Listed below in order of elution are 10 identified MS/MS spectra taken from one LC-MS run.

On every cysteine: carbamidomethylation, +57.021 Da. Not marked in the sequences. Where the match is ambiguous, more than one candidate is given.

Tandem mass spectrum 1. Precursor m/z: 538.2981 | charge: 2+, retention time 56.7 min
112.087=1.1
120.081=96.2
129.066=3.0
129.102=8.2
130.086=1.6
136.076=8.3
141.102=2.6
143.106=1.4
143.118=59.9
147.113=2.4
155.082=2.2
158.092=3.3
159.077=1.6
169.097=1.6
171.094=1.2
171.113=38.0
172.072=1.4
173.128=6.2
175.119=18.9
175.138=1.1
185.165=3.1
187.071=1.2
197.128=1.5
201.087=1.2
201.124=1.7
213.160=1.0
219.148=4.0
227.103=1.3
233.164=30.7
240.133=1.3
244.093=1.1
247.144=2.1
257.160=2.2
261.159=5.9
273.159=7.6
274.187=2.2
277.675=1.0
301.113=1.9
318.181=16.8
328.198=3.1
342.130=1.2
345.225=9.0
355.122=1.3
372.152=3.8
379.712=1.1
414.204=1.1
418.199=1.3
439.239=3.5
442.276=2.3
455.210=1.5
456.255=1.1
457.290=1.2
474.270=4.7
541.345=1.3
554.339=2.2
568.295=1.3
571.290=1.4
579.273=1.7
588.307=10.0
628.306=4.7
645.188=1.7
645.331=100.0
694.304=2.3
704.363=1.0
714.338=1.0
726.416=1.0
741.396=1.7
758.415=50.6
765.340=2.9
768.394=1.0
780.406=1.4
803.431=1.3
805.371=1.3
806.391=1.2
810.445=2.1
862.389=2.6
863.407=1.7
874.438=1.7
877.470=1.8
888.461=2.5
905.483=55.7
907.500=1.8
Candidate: AVFLGNEAVR
Estimated confidence: 99%
Other candidates: none found
PTMs: none; Theoretical neutral mass: 1074.5822 Da; Precursor mass error: -0.5 ppm; Bond coverage: 8 of 9; Organism: Cupriavidus metallidurans; Precursor neutral mass: 1074.582 Da; Residues the ladder does not order: A1-V2
Explained peaks: 112.087 -> imm(R-NH3), 120.081 -> imm(F), 143.118 -> a2, 158.092 -> y1-NH3, 171.113 -> b2, 172.072 -> int GN, 175.119 -> y1, 201.087 -> int EA, 219.148 -> int VF-CO, 233.164 -> int FL-CO, 244.093 -> int NE, 247.144 -> int VF, 257.160 -> y2-NH3, 261.159 -> int FL, 274.187 -> y2, 301.113 -> int GNE, 318.181 -> b3, 328.198 -> y3-NH3, 345.225 -> y3, 372.152 -> int GNEA, 379.712 -> y7 2+, 456.255 -> y4-H2O, 474.270 -> y4, 588.307 -> y5, 628.306 -> y6-NH3, 645.331 -> y6, 714.338 -> b7-NH3, 758.415 -> y7, 888.461 -> y8-NH3, 905.483 -> y8

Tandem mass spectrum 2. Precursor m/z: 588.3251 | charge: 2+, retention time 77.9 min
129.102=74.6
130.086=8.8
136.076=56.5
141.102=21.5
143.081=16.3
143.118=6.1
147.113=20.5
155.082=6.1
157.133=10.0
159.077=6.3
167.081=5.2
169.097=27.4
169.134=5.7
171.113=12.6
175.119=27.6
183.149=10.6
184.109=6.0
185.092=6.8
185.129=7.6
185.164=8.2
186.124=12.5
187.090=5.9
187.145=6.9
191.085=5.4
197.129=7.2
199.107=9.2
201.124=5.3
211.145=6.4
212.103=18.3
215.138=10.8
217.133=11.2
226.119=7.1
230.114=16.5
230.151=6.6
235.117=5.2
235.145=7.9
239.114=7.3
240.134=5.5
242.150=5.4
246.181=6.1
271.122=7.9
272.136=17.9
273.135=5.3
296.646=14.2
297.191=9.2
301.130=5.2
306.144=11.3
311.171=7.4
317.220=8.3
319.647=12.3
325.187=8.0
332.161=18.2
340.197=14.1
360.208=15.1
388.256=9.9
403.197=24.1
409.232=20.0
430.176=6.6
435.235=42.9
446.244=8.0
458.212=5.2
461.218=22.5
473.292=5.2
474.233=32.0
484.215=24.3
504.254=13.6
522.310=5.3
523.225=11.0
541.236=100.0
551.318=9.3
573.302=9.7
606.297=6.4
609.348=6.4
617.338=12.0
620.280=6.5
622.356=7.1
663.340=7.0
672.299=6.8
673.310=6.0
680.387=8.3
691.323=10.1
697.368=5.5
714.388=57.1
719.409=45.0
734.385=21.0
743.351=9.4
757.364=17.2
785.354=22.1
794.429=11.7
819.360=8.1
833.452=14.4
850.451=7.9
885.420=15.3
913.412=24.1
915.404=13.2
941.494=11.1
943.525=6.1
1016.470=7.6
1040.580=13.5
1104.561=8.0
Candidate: GATLVAIDPYR
Estimated confidence: 99%
Other candidates: none found
PTMs: none; Theoretical neutral mass: 1174.6346 Da; Precursor mass error: +0.9 ppm; Bond coverage: 6 of 10; Organism: Cupriavidus metallidurans; Precursor neutral mass: 1174.636 Da; Residues the ladder does not order: G1-T3, I7-D8, P9-Y10
Explained peaks: 136.076 -> imm(Y), 175.119 -> y1, 212.103 -> b3-H2O, 230.114 -> b3, 325.187 -> b4-H2O, 435.235 -> y3, 663.340 -> y5, 734.385 -> y6, 833.452 -> y7
Probably co-isolated: MSAGDSLYFNASIPHR, 3+, precursor 589.28. Ions: 409.232 -> y3, 609.348 -> y5, 680.387 -> y6, 794.429 -> y7, 941.494 -> y8, 1104.561 -> y9

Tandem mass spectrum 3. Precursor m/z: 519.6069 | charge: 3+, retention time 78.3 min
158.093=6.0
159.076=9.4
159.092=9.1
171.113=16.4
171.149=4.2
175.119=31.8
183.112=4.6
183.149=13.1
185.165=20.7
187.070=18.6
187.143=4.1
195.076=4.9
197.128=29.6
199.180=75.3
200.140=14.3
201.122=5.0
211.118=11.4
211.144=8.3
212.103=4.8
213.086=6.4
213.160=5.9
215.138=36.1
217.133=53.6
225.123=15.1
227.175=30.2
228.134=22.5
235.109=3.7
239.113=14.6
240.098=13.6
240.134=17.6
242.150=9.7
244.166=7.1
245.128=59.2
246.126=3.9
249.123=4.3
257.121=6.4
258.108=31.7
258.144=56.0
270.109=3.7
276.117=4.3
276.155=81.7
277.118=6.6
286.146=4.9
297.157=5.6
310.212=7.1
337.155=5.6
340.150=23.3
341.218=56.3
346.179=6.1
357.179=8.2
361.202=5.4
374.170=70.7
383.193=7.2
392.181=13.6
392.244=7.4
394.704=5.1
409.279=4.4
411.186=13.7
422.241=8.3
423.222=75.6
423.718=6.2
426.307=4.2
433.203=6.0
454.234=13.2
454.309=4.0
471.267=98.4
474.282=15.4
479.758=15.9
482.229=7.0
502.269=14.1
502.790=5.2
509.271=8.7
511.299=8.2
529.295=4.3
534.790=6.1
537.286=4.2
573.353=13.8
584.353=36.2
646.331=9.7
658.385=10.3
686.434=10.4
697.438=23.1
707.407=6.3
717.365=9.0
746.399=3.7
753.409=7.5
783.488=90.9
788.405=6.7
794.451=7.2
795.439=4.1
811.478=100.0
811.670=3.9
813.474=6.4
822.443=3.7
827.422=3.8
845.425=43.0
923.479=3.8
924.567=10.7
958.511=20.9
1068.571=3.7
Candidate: ELDAAVIGAAHSAGFK
Estimated confidence: 99%
Other candidates: none found
PTMs: none; Theoretical neutral mass: 1555.7995 Da; Precursor mass error: -0.4 ppm; Bond coverage: 8 of 15; Organism: Cupriavidus metallidurans; Precursor neutral mass: 1555.799 Da; Residues the ladder does not order: E1-A5, A13-K16
Explained peaks: 215.138 -> a2, 225.123 -> b2-H2O, 340.150 -> b3-H2O, 394.704 -> y8 2+, 411.186 -> b4-H2O, 422.241 -> y4, 423.222 -> y9 2+, 479.758 -> y10 2+, 482.229 -> b5-H2O, 509.271 -> y5, 529.295 -> y11 2+, 646.331 -> y6, 717.365 -> y7, 788.405 -> y8, 822.443 -> b9-H2O, 827.422 -> y9-H2O, 845.425 -> y9, 958.511 -> y10
Probably co-isolated: IINLLPAQR, 2+, precursor 519.33. Ions: 175.119 -> y1, 227.175 -> b2, 341.218 -> b3, 471.267 -> y4, 584.353 -> y5, 697.438 -> y6, 811.478 -> y7, 924.567 -> y8

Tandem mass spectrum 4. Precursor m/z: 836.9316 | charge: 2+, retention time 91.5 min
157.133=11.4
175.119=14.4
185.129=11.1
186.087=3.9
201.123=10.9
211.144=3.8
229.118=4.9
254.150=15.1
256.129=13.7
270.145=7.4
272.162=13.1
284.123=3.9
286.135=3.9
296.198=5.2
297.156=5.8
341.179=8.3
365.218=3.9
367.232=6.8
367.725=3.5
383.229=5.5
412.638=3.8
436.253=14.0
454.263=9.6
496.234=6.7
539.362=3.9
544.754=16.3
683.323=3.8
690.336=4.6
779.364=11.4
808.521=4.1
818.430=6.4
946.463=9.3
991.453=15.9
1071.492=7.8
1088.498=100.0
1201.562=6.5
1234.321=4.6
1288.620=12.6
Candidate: ALSLSLPPDENTPYR
Estimated confidence: 99%
Other candidates: none found
PTMs: none; Theoretical neutral mass: 1671.8468 Da; Precursor mass error: +1.1 ppm; Bond coverage: 7 of 14; Organism: Cupriavidus metallidurans; Precursor neutral mass: 1671.849 Da; Residues the ladder does not order: A1-L2, S5-L6, P8-D9, E10-Y14
Explained peaks: 157.133 -> a2, 175.119 -> y1, 185.129 -> b2, 201.123 -> int LS, 211.144 -> int LP, 254.150 -> b3-H2O, 272.162 -> b3, 367.232 -> b4-H2O, 454.263 -> b5-H2O, 496.234 -> y8 2+, 544.754 -> y9 2+, 779.364 -> y6, 991.453 -> y8, 1071.492 -> y9-NH3, 1088.498 -> y9, 1288.620 -> y11

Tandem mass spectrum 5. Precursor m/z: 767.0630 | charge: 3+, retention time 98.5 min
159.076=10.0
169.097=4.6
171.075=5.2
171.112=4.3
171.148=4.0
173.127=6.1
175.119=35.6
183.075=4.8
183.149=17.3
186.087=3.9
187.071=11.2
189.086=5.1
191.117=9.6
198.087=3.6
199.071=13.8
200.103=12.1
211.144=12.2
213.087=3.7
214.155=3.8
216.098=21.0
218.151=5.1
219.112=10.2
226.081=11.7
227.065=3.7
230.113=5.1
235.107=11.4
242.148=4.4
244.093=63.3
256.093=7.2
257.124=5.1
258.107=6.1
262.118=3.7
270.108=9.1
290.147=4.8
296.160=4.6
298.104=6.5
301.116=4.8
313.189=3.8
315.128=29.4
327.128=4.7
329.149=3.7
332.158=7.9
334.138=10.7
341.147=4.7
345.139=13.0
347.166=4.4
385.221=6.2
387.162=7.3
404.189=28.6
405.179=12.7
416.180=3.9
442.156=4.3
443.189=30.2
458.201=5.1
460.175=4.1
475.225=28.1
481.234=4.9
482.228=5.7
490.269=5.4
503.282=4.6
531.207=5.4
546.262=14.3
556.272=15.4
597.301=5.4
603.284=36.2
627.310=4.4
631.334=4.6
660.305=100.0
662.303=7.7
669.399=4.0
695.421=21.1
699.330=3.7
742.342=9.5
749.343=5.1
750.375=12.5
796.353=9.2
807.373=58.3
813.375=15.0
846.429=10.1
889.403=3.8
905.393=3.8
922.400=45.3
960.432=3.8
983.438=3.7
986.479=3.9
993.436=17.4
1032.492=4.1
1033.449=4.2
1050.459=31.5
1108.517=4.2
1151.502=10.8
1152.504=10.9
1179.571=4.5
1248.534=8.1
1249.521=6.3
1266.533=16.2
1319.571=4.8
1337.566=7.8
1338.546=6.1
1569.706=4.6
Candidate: IPIVVAHGEGFADFSQQGDIAK
Estimated confidence: 90%
Other candidates: none found
PTMs: none; Theoretical neutral mass: 2298.1644 Da; Precursor mass error: +1.2 ppm; Bond coverage: 9 of 21; Organism: Cupriavidus metallidurans; Precursor neutral mass: 2298.167 Da; Residues the ladder does not order: I1-P2, I3-V5, A6-H7, G8-F11, D13-F14, S15-Q16, G18-I20, A21-K22
Explained peaks: 183.149 -> a2, 211.144 -> b2, 218.151 -> y2, 503.282 -> y5, 546.262 -> y10-NH3 2+, 631.334 -> y6, 846.429 -> y8, 889.403 -> y17 2+, 1108.517 -> y10, 1179.571 -> y11, 1569.706 -> y15
Probably co-isolated: NEAQIADAFADTGADFGGAAGGDR, 3+, precursor 766.34. Ions: 175.119 -> y1, 244.093 -> b2, 290.147 -> y2, 315.128 -> b3, 347.166 -> y3, 404.189 -> y4, 443.189 -> b4, 475.225 -> y5, 556.272 -> b5, 603.284 -> y7, 627.310 -> b6, 660.305 -> y8, 807.373 -> y9, 813.375 -> b8, 922.400 -> y10, 993.436 -> y11, 1050.459 -> y12, 1151.502 -> y13, 1266.533 -> y14, 1337.566 -> y15

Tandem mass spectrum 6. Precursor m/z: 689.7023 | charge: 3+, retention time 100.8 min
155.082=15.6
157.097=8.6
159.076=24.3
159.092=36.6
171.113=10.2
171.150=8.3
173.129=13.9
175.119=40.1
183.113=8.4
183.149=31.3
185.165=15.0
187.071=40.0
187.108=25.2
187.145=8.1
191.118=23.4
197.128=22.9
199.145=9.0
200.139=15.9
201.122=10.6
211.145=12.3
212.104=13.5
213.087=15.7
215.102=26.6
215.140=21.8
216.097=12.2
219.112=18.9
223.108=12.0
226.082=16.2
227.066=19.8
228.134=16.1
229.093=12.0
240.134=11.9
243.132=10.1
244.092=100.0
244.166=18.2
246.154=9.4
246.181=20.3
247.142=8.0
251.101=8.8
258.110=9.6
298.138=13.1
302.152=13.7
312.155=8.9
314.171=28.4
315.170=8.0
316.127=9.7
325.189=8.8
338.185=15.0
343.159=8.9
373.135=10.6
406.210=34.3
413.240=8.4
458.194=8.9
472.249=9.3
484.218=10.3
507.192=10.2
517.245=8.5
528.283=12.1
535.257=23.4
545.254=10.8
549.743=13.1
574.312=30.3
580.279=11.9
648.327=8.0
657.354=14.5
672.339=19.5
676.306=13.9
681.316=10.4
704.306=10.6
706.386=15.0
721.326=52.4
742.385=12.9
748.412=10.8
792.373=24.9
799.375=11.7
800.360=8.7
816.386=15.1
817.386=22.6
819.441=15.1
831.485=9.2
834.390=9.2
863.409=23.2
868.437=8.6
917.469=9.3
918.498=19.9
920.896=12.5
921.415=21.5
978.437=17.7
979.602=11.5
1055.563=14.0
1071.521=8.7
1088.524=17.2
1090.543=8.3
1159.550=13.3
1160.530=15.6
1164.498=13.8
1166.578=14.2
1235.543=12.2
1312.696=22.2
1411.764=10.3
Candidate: DQVDVVVGTVHSGVQMGIVK
Estimated confidence: 90%
Other candidates: none found
PTMs: none; Theoretical neutral mass: 2066.0830 Da; Precursor mass error: +1.0 ppm; Bond coverage: 9 of 19; Organism: Cupriavidus metallidurans; Precursor neutral mass: 2066.085 Da; Residues the ladder does not order: D1-Q2, G8-V10, G13-I18, V19-K20
Explained peaks: 216.097 -> a2, 226.082 -> b2-H2O, 227.066 -> b2-NH3, 244.092 -> b2, 246.181 -> y2, 315.170 -> a3, 343.159 -> b3, 458.194 -> b4, 528.283 -> y10 2+, 706.386 -> y14 2+, 817.386 -> b16-H2O 2+, 831.485 -> y8, 918.498 -> y9, 1055.563 -> y10, 1312.696 -> y13, 1411.764 -> y14
Probably co-isolated: ELSYNNIADADAAWECVK, 3+, precursor 690.31. Ions: 243.132 -> b2, 406.210 -> y3, 721.326 -> y5, 834.390 -> b7, 1164.498 -> y10

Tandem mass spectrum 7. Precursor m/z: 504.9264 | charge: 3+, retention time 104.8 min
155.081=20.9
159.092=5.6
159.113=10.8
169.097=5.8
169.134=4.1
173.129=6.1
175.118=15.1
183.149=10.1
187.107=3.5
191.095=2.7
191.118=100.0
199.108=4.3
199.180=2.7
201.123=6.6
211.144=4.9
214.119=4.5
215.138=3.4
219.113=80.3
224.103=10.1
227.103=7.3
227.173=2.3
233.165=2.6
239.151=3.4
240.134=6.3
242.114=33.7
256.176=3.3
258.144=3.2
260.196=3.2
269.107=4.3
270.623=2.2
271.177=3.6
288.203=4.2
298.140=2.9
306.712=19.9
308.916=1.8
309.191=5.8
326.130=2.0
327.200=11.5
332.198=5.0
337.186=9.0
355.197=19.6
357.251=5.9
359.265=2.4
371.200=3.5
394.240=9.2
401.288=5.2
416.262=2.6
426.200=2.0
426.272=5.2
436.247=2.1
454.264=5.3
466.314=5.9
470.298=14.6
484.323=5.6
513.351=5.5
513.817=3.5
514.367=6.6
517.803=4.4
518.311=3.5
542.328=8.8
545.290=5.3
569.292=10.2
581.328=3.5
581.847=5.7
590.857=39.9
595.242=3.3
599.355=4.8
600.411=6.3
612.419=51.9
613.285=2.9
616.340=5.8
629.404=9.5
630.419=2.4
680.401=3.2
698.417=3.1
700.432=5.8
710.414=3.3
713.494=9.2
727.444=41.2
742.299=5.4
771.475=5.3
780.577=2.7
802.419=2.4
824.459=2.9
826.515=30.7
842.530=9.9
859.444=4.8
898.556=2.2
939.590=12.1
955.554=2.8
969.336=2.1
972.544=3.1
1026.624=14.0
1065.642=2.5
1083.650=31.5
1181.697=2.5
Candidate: HMGWTEAADLIIR
Estimated confidence: 90%
Other candidates: none found
PTMs: none; Theoretical neutral mass: 1511.7555 Da; Precursor mass error: +1.2 ppm; Bond coverage: 9 of 12; Organism: Cupriavidus metallidurans; Precursor neutral mass: 1511.757 Da; Residues the ladder does not order: H1-M2, W4-E6
Explained peaks: 159.092 -> imm(W), 175.118 -> y1, 269.107 -> b2, 271.177 -> y2-NH3, 288.203 -> y2, 326.130 -> b3, 401.288 -> y3, 514.367 -> y4, 595.242 -> b5-H2O, 613.285 -> b11 2+, 629.404 -> y5, 700.432 -> y6, 742.299 -> b6, 771.475 -> y7

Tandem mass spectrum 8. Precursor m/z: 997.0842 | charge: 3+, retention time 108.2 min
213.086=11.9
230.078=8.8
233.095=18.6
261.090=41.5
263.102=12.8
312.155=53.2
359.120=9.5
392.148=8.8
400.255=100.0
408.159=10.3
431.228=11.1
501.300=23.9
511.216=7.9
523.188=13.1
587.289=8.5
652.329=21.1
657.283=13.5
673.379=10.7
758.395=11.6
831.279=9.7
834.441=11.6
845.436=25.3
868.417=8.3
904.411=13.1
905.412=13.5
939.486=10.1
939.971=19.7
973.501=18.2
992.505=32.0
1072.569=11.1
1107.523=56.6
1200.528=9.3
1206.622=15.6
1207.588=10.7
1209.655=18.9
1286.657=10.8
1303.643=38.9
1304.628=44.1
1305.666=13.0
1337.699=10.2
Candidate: MEFDFGQNDDEGDGEPVDFSEQTPVGK
Estimated confidence: 90%
Other candidates: none found
PTMs: none; Theoretical neutral mass: 2988.2243 Da; Precursor mass error: +2.1 ppm; Bond coverage: 11 of 26; Organism: Cupriavidus metallidurans; Precursor neutral mass: 2988.231 Da; Residues the ladder does not order: M1-E2, F5-E15, E21-Q22, P24-K27
Explained peaks: 230.078 -> int ND, 233.095 -> a2, 261.090 -> b2, 263.102 -> int FD, 312.155 -> int PVD, 359.120 -> int EGDG, 392.148 -> int EFD, 400.255 -> y4, 408.159 -> b3, 501.300 -> y5, 523.188 -> b4, 652.329 -> y12 2+, 758.395 -> y7, 845.436 -> y8, 992.505 -> y9, 1107.523 -> y10, 1206.622 -> y11, 1303.643 -> y12

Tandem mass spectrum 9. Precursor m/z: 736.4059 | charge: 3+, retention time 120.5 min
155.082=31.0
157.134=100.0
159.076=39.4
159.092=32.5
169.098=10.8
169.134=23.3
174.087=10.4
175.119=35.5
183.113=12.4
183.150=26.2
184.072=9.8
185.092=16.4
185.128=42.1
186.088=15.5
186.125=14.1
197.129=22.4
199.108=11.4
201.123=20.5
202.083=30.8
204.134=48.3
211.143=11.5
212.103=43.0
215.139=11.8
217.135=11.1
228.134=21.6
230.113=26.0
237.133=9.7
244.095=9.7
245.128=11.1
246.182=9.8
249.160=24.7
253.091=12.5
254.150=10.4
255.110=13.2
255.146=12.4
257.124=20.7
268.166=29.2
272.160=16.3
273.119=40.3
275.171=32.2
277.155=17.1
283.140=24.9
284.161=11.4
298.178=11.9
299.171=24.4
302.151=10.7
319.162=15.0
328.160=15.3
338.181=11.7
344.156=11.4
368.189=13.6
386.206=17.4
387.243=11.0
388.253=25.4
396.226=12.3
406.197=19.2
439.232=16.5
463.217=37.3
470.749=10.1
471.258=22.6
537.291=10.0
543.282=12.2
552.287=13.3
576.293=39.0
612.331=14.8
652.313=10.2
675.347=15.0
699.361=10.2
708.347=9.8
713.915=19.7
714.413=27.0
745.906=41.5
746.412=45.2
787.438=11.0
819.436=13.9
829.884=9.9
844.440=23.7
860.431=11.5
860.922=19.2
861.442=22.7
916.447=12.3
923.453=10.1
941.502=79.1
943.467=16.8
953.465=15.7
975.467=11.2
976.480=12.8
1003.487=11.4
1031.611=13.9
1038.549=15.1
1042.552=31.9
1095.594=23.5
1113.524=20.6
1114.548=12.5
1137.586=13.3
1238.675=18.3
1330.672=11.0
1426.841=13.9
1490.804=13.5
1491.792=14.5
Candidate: AINSAIFPGIQGGPLM[+15.9949]HVIAGK
Estimated confidence: 90%
Other candidates: none found
PTMs: oxidation on M16; Theoretical neutral mass: 2206.1932 Da; Precursor mass error: +1.2 ppm; Bond coverage: 10 of 21; Organism: Cupriavidus metallidurans; Precursor neutral mass: 2206.196 Da; Residues the ladder does not order: A1-I2, A5-I6, P8-I10, G12-V18, G21-K22
Explained peaks: 157.134 -> a2, 185.128 -> b2, 186.125 -> y2-H2O, 204.134 -> y2, 212.103 -> int GGP, 254.150 -> int SAI-H2O, 255.110 -> int NSA-H2O, 268.166 -> int PGI, 272.160 -> int SAI, 273.119 -> int NSA, 275.171 -> y3, 299.171 -> b3, 302.151 -> int FPG, 368.189 -> b4-H2O, 386.206 -> b4, 388.253 -> y4, 396.226 -> int PGIQ, 439.232 -> b5-H2O, 612.331 -> y12 2+, 713.915 -> y15-CH4SO 2+, 714.413 -> y15-CH4SO 2+ iso1, 745.906 -> y15 2+, 746.412 -> y15 2+ iso1, 819.436 -> y16 2+, 1095.594 -> y11, 1490.804 -> y15

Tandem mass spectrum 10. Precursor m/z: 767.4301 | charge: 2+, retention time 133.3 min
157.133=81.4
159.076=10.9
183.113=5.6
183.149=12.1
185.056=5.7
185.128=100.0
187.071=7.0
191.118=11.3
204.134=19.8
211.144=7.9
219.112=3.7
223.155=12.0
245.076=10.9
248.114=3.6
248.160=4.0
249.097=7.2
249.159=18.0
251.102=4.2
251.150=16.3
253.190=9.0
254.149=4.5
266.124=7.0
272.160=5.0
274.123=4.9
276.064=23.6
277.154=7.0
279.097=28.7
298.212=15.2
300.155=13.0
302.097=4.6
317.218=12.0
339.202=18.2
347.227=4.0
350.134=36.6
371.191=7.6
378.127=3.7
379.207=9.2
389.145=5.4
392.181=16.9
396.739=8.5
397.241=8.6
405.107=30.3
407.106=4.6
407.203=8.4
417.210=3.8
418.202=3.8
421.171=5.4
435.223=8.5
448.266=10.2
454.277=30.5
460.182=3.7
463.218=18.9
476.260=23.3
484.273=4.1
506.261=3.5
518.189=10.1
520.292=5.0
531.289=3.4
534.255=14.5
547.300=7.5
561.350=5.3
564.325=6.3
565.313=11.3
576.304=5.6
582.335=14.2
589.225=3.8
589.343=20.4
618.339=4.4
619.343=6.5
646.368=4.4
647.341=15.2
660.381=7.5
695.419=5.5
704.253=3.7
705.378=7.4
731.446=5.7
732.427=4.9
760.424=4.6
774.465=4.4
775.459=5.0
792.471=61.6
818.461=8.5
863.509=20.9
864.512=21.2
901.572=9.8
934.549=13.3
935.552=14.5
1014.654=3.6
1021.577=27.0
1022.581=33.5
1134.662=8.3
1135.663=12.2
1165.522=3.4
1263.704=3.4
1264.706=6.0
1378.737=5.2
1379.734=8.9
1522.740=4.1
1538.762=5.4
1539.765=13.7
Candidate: AFDDALGLTGLIVTK
Estimated confidence: 90%
Other candidates: none found
PTMs: none; Theoretical neutral mass: 1532.8450 Da; Precursor mass error: +0.4 ppm; Bond coverage: 5 of 14; Organism: Cupriavidus metallidurans; Precursor neutral mass: 1532.846 Da; Residues the ladder does not order: A1-F2, D3-A5, G7-I12, T14-K15
Explained peaks: 191.118 -> a2, 219.112 -> b2, 248.160 -> y2, 347.227 -> y3, 901.572 -> y9, 1014.654 -> y10

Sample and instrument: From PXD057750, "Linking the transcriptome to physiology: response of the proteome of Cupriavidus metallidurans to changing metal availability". Sample species: Cupriavidus metallidurans CH34. Sample details: medium: Tris-buffered mineral salt medium with sodium gluconate. The protease here was trypsin. Setup: Orbitrap Exploris 480, HCD.